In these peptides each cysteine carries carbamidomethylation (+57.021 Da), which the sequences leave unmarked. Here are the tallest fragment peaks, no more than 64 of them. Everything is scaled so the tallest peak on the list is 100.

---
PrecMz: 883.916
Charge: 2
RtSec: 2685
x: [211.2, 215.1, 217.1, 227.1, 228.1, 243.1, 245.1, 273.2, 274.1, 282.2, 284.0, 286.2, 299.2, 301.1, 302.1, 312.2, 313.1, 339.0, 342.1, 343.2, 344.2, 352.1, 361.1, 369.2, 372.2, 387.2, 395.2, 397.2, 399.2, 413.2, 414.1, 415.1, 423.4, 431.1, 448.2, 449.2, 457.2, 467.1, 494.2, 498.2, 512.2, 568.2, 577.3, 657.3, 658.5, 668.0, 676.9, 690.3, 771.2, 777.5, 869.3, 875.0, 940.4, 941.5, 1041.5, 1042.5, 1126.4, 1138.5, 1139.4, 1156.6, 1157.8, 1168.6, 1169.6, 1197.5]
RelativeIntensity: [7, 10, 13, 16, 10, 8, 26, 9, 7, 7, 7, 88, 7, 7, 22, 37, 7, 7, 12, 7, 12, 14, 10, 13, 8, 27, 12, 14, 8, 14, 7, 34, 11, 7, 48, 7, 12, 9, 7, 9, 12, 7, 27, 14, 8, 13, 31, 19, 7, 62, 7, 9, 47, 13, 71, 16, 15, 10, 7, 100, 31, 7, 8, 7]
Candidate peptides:
  LGDEPVDTYSLESWR [99%]
Monoisotopic mass: 1765.8159 Da
Explained intensity: 60%
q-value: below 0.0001
Source protein: Multidrug resistance ABC transporter ATP-binding/permease protein BmrA (bmrA, O06967)
Order taken from the database: L1-D3, W14-R15
Annotation: 286.2 (b3) | 344.2 (y2-NH3) | 361.1 (y2) | 387.2 (a4) | 397.2 (b4-H2O) | 415.1 (b4) | 431.1 (y3-NH3) | 448.2 (y3) | 449.2 (y3 M+1) | 494.2 (b5-H2O) | 512.2 (b5) | 577.3 (y4) | 668.0 (y11-H2O^2) | 676.9 (y11^2) | 690.3 (y5) | 777.5 (y6) | 875.0 (prec-H2O^2) | 940.4 (y7) | 941.5 (y7 M+1) | 1041.5 (y8) | 1042.5 (y8 M+1) | 1138.5 (y9-H2O) | 1156.6 (y9)

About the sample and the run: The sample analysed here came from Bacillus subtilis subsp. subtilis NCIB 3610 = ATCC 6051 = DSM 10. Sample details: strain: NCIB 3610; material: pellicle biofilm cells; time: 28 h. Enzyme: trypsin. Note that fragmentation was by HCD. MS2 resolution: low (0.5 m/z tolerance).